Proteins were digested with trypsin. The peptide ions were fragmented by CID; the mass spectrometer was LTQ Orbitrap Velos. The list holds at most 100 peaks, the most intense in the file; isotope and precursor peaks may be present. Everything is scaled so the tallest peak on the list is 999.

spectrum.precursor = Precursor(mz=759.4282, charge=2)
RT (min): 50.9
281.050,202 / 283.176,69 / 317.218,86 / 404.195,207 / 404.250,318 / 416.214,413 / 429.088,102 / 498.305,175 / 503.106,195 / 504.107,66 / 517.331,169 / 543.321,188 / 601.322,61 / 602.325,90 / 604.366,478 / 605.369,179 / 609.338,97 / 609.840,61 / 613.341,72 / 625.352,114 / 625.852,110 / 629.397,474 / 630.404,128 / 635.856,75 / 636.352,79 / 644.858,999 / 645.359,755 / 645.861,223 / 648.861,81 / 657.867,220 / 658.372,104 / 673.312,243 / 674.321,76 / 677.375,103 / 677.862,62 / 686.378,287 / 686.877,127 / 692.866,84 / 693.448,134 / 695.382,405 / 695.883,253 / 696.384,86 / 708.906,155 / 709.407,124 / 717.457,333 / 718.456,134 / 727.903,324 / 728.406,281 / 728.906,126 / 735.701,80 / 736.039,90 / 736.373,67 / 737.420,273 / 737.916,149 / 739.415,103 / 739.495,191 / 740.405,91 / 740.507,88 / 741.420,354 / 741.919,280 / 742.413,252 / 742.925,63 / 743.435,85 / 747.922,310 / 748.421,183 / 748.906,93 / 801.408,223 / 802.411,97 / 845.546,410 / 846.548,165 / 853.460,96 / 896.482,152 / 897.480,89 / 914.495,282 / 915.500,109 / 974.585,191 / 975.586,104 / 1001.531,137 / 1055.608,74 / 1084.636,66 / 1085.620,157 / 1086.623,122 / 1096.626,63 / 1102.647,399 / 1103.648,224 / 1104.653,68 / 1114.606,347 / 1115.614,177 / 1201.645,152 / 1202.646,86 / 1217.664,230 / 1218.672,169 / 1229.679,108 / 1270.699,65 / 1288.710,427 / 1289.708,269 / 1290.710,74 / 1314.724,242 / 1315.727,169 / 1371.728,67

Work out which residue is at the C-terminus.
K (lysine).

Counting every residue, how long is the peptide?
Peptide length = 14 residues.

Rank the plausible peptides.
TKADQEKLSLSLGK
Reliability: confident, 99%
Not ruled out: none found

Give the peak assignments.
y3 (317.22), y4 (404.25), y5 (517.33), y6 (604.37), y7 (717.46), y8 (845.55), y9 (974.59), y10 (1102.65), y11 (1217.66), y11(2+) (609.34), y12 (1288.71), y12(2+) (644.86), y13(2+) (708.91), b4 (416.21), b6 (673.31), b7 (801.41), b8 (914.50), b9 (1001.53), b10 (1114.61), b11 (1201.65), b11(2+) (601.32), b12 (1314.72), b12(2+) (657.87), b13 (1371.73), b13(2+) (686.38), y10-H2O (1084.64), y10-NH3 (1085.62), y10-NH3(2+) (543.32), y12-H2O (1270.70), y12-H2O(2+) (635.86), y12-NH3(2+) (636.35), b3-H2O (283.18), b8-H2O (896.48), b12-H2O(2+) (648.86), b13-H2O(2+) (677.38), b13-NH3(2+) (677.86), y6 iso1 (605.37), y11(2+) iso1 (609.84), y12(2+) iso1 (645.36), y12(2+) iso2 (645.86), b12(2+) iso1 (658.37), b6 iso1 (674.32), b13(2+) iso1 (686.88), y13(2+) iso1 (709.41), y7 iso1 (718.46), b7 iso1 (802.41), y8 iso1 (846.55), b8-H2O iso1 (897.48), b8 iso1 (915.50), y9 iso1 (975.59), y10-NH3 iso1 (1086.62), y10 iso1 (1103.65), y10 iso2 (1104.65), b10 iso1 (1115.61), b11 iso1 (1202.65), y11 iso1 (1218.67), y12 iso1 (1289.71), y12 iso2 (1290.71), b12 iso1 (1315.73)

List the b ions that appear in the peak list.
b4, b6, b7, b8, b9, b10, b11, b12 and b13.

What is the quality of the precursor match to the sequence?
The calculated m/z equals 759.4303; accordingly, the error equals -2.8 ppm.